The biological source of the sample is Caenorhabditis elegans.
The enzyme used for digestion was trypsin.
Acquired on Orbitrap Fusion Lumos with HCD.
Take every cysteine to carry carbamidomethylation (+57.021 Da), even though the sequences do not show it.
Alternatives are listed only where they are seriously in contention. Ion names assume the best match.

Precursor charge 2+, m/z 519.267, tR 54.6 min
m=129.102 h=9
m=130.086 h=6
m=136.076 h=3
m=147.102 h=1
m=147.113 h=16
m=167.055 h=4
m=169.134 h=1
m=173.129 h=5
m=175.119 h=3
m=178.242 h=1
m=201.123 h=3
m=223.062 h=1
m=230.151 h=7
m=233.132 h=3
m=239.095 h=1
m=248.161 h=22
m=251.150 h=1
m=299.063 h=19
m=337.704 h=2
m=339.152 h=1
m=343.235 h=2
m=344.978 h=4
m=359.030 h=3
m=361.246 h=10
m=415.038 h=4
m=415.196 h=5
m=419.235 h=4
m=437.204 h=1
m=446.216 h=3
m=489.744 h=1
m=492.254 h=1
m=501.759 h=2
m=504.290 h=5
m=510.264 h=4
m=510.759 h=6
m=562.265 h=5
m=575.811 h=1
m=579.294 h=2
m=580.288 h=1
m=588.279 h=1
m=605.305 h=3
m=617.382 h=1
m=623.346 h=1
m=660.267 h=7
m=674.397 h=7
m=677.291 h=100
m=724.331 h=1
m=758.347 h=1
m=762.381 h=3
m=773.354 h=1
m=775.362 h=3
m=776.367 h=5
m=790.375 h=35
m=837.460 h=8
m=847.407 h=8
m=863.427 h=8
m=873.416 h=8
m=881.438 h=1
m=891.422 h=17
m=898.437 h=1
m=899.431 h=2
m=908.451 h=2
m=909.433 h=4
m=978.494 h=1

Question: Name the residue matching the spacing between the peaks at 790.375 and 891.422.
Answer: It works out to 101.047, which fits threonine (T) (residue mass 101.048).

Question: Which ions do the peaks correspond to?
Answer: 147.113 is y1+ | 248.161 is y2+ | 361.246 is y3+ | 623.346 is y5+ | 881.438 is y7+ | 415.196 is b3+ | 562.265 is b4+ | 677.291 is b5+ | 339.152 is b5++ | 790.375 is b6+ | 891.422 is b7+ | 446.216 is b7++ | 129.102 is y1-H2O+ | 130.086 is y1-NH3+ | 230.151 is y2-H2O+ | 343.235 is y3-H2O+ | 863.427 is y7-H2O+ | 660.267 is b5-NH3+ | 773.354 is b6-NH3+ | 873.416 is b7-H2O+ | 762.381 is a6+ | 510.264 is prec-H2O++ | 510.759 is prec-NH3++

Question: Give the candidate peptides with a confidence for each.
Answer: REEFDITK
Confidence in the match: almost certain, 99%

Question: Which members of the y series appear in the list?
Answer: y1, y2, y3, y5 and y7.